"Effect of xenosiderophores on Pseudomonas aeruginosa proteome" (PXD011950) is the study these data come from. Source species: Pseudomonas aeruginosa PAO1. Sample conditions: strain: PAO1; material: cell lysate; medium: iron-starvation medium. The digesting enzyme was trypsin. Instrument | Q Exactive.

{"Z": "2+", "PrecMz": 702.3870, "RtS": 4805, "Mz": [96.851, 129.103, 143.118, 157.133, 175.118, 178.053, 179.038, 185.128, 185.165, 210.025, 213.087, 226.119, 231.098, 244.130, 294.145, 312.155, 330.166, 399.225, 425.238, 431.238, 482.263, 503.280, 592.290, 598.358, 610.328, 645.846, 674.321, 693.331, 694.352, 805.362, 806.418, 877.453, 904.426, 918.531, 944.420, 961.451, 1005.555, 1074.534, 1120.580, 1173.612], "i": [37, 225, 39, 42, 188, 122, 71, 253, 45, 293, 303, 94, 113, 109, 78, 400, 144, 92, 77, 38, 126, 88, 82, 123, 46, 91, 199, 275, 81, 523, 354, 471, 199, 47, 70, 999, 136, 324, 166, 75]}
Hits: {"LAVDKALTANMTR": "99%"}
Elemental formula: C59H106N18O19S | Monoisotopic mass: 1402.7602 Da | Precursor error: -0.6 ppm | Explained intensity: 33% | Backbone bonds with an ion: 9 of 12 | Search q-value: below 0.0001 | Protein's organism: Pseudomonas aeruginosa
Explained peaks:
175.12	y1
592.29	y5
693.33	y6
806.42	y7
877.45	y8
1005.56	y9
503.28	y9^2
1120.58	y10
610.33	y11^2
645.85	y12^2
185.13	b2
399.23	b4
598.36	b6
157.13	a2
Probably mixed in: ETVLGVMNEQQR (2+, m/z 702.35): b2 231.10, b3 330.17, y3 431.24, y5 674.32, y6 805.36, y7 904.43, y8 961.45, y9 1074.53, y10 1173.61